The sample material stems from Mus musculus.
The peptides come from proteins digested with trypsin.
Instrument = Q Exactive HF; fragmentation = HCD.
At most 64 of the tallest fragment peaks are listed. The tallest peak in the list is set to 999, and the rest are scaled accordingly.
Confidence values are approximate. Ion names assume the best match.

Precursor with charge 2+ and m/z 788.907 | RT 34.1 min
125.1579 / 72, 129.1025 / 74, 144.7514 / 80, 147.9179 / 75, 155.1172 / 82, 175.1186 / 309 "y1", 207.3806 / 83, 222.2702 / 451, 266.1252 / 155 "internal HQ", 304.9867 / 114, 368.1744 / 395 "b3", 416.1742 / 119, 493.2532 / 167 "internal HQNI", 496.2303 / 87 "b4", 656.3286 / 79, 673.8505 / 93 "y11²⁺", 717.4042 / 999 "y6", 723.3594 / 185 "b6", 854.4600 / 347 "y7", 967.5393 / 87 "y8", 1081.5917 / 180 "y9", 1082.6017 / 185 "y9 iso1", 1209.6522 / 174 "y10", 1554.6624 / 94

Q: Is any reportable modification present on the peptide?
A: The answer is no.

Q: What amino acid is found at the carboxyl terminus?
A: The residue is arginine (R).

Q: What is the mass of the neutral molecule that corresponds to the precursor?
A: With 1.00728 as the proton mass, (m/z − 1.00728) × 2 = 1575.799 Da.

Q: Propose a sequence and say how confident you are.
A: VMHQNIHPFLGQR
Probability: 99%